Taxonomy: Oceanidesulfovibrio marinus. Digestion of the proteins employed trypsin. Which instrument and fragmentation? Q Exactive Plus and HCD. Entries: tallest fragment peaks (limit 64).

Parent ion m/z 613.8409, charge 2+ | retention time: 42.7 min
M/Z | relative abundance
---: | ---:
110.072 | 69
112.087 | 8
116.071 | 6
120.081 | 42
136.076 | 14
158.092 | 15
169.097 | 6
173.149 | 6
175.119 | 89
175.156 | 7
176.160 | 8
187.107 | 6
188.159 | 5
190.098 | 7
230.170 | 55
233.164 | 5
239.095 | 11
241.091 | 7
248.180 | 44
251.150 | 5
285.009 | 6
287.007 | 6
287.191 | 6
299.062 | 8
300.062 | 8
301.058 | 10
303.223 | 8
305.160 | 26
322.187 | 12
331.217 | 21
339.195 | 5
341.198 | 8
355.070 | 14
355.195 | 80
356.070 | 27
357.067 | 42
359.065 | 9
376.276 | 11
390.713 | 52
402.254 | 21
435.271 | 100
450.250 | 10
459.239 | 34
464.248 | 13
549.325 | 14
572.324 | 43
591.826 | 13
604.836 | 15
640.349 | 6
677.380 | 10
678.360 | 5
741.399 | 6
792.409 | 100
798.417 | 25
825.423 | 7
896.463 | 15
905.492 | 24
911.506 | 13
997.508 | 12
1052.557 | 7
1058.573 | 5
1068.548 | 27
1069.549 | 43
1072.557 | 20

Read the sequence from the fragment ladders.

From precursor m/z 613.8409 and charge 2+, the neutral mass comes to 1225.667 Da.

y ladder, starting at 19.018 for water plus a proton, read from the C-terminus:
y1 175.119: +156.101 = R
y2 322.187: +147.068 = F
y3 435.271: +113.084 = L/I
y5 678.360: +243.089 = possibly D + Q, or E + N, or G + W (order not shown)
y6 825.423: +147.063 = F
y7 896.463: +71.040 = A
Last y ion to whole peptide (MH+): 330.21 = T with the terminal +229.16

b ladder as read from the N-terminus, with a proton (1.007) as the base:
b1 331.217: +330.210 = T with the terminal +229.16
b2 402.254: +71.037 = A
b3 549.325: +147.071 = F
b4 677.380: +128.055 = Q
b5 792.409: +115.029 = D
b6 905.492: +113.083 = L/I
b7 1052.557: +147.065 = F
Whole peptide (MH+, less water) minus the last b ion: 156.11 = R

matched_peptide = [+229.1629]-TAFQDIFR; calculated_mass = 1225.666 Da. These steps cannot tell L from I.

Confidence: confident
Matched peaks: y3 at 435.271; b5 at 792.409; y1 at 175.119; tag ion at 230.170; immonium F at 120.081; y2-17 at 305.160; b6 at 905.492; b2 at 402.254; b1 at 331.217; precursor-18^2 at 604.836; y1-17 at 158.092; y7 at 896.463; b3 at 549.325; y2 at 322.187; b4 at 677.380; a1 at 303.223; immonium R-17 at 112.087; b7 at 1052.557; y6 at 825.423; y5 at 678.360